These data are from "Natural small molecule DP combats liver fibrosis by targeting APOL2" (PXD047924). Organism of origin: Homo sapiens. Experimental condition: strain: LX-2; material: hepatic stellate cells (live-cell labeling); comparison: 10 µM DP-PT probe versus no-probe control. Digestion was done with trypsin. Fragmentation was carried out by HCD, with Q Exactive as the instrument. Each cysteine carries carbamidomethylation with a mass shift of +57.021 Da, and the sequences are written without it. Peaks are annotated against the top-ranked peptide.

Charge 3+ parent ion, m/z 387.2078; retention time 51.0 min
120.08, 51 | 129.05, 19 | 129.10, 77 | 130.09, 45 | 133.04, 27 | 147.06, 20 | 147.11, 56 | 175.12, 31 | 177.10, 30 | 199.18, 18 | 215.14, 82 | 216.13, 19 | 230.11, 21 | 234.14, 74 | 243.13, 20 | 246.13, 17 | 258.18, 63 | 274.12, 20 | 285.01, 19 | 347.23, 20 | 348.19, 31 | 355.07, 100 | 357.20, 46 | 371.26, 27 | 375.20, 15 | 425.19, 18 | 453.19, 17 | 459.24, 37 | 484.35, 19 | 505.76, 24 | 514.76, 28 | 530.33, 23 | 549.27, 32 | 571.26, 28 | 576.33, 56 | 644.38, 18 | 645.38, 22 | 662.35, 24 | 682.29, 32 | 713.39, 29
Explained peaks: {"y1": 147.11, "y2": 234.14, "y3": 347.23, "y5": 576.33, "y6": 713.39, "y6++": 357.20, "y8++": 459.24, "b2": 243.13, "y1-H2O": 129.10, "y1-NH3": 130.09, "y2-H2O": 216.13, "y6-H2O++": 348.19, "y9-H2O++": 514.76, "a2": 215.14, "internal-TQ": 230.11, "Imm-F": 120.08}
First choice: LEGFHTQISK
Est. probability: 99%
PTMs: none; Chemical formula: C52H82N14O16; Monoisotopic mass: 1158.6033 Da; Neutral mass: 1158.602 Da; Order not shown by the fragments: L1-E2, G3-F4, T6-Q7